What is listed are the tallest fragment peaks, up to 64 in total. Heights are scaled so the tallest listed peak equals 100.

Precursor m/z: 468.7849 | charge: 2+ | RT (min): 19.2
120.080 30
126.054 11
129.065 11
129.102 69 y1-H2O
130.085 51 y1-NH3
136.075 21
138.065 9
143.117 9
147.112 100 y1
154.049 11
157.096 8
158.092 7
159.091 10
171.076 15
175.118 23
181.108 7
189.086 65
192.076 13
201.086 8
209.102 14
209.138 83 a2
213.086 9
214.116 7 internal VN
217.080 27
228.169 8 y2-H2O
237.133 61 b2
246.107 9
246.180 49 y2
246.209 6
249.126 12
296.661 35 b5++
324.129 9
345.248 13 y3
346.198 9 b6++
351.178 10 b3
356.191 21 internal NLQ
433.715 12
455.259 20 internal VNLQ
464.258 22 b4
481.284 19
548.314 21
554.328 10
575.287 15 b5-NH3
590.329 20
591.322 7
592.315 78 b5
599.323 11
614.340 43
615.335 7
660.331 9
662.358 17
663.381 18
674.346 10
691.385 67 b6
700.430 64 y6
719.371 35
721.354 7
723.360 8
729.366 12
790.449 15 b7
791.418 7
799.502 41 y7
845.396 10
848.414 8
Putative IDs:
1. HVNLQVVK: high, 99%
Modified residues: none
Chemical formula: C42H73N13O11
Calculated mass: 935.5553 Da
Intensity explained: 57%
Cleavages seen: 7 of 7
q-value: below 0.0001
Source protein: Protein pelota homolog (pelo-1, P50444)
Residues: 196-203
Species: Caenorhabditis elegans
Precursor neutral mass: 935.555 Da
Stretches of unproven order: none

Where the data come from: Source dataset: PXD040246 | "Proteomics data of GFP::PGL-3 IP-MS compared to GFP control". The specimen is from Caenorhabditis elegans. Experimental condition: material: embryos; treatment: heat stress (26 °C); extract: GFP-Trap immunoprecipitation. Proteolytic enzyme: trypsin. Note that the data were acquired on Orbitrap Exploris 480 with HCD fragmentation.